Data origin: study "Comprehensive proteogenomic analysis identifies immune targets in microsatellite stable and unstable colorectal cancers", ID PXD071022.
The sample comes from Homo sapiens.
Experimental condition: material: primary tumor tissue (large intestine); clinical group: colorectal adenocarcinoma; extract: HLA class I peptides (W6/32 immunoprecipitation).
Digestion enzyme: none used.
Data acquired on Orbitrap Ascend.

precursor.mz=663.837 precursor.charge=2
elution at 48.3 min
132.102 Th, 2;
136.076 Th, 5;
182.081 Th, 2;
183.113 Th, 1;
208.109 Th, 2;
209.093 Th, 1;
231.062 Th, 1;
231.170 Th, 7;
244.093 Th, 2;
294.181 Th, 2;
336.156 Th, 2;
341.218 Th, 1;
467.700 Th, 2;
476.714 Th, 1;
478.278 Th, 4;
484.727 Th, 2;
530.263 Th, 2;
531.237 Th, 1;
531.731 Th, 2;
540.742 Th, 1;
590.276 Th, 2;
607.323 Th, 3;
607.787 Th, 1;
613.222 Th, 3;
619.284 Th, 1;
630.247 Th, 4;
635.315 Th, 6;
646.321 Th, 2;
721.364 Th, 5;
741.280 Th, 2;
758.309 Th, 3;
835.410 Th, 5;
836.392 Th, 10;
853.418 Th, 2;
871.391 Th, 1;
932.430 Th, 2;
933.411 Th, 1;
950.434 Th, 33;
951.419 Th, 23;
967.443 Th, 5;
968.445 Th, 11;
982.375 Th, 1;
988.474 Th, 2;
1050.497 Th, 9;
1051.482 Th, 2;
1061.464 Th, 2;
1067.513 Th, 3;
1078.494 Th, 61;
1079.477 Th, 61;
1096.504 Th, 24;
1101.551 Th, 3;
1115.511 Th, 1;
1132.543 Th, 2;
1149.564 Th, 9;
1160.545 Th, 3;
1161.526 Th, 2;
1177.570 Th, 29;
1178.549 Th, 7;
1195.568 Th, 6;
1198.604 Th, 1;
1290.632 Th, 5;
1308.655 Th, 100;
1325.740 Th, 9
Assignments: 132.102 [y1]; 231.170 [y2]; 988.474 [y8]; 1101.551 [y9]; 1198.604 [y10]; 853.418 [b7]; 968.445 [b8]; 484.727 [b8^2+]; 1096.504 [b9]; 1195.568 [b10]; 341.218 [y3-18]; 208.109 [b2-18]; 209.093 [b2-17]; 478.278 [b4-17]; 607.323 [b5-17]; 721.364 [b6-17]; 835.410 [b7-18]; 836.392 [b7-17]; 950.434 [b8-18]; 951.419 [b8-17]; 1078.494 [b9-18]; 1079.477 [b9-17]; 1177.570 [b10-18]; 1178.549 [b10-17]; 231.062 [internal DD]; 244.093 [internal EN]
Sequences that fit:
* QPIRENDDQVL (99%)
Mods: none; Formula: C55H91N17O21; Calculated monoisotopic mass: 1325.6575 Da; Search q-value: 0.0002; Source protein: DmX-like protein 1 (DMXL1, Q9Y485); Location: 1793-1803; Precursor neutral mass: 1325.659 Da